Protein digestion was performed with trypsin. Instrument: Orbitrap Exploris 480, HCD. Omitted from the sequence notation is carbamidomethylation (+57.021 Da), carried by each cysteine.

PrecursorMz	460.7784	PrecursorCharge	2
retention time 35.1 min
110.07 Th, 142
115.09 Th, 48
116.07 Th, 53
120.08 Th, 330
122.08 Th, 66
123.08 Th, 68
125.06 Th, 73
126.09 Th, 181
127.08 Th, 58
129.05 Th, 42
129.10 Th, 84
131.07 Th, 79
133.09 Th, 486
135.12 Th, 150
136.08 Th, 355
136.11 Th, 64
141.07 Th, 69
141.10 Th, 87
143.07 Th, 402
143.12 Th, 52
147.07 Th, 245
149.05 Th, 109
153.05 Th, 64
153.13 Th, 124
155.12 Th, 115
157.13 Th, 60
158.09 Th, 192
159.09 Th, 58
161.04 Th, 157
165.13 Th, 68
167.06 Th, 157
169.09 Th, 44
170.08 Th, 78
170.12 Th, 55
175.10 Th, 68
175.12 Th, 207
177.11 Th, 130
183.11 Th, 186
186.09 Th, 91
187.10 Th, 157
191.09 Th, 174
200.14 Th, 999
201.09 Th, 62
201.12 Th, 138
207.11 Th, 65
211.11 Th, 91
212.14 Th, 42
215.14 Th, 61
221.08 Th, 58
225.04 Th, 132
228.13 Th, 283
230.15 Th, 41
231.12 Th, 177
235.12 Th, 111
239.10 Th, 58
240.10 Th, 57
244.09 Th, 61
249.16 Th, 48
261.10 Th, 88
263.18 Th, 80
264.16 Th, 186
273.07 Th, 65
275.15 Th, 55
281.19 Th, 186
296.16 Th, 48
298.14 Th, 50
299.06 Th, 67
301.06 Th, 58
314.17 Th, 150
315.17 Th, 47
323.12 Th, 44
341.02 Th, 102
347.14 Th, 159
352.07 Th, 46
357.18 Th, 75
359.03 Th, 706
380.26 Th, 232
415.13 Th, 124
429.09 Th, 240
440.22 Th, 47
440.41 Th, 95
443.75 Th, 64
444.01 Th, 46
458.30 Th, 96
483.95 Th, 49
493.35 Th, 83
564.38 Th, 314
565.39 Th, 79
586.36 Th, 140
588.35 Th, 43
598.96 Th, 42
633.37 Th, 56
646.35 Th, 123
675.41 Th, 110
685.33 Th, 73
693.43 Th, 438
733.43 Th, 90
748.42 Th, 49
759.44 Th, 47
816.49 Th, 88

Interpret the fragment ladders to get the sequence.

The precursor at m/z 460.7784, charge 2+, has a neutral mass of 919.542 Da.

y ladder from the C-terminus, baseline water + proton = 19.018:
y1 153.13: +134.11 = K(+6.02)
y2 281.19: +128.06 = Q
y3 380.26: +99.07 = V
y4 493.35: +113.09 = L/I
y5 564.38: +71.03 = A
y6 693.43: +129.05 = E
From the last y ion to the intact peptide (MH+): 227.12 = a gap consistent with A + R, or L/I + N, or Q + V

Starting from a proton (1.007), the b series reads from the N-terminus:
b2 228.13: +227.12 = a gap consistent with A + R, or L/I + N, or Q + V
b3 357.18: +129.05 = E

These singly charged ions give only part of the sequence: {227.12}EALVQK[Label:13C(6)]. L = Leu or Ile.

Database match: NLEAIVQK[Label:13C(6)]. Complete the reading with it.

NL weighs 227.127, for the gap of 227.12.
Total: 919.543 Da calculated, 919.542 Da from the precursor.

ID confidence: 0.99
Matched peaks: 153.13 = y1 +K[Label:13C(6)], 281.19 = y2 +Q, 380.26 = y3 +V, 493.35 = y4 +I, 564.38 = y5 +A, 693.43 = y6 +E, 228.13 = b2 +NL, 357.18 = b3 +E, 135.12 = y1-H2O, 136.11 = y1-NH3, 263.18 = y2-H2O, 264.16 = y2-NH3, 675.41 = y6-H2O, 211.11 = b2-NH3, 200.14 = a2, 296.16 = LEA-H2O internal, 314.17 = LEA internal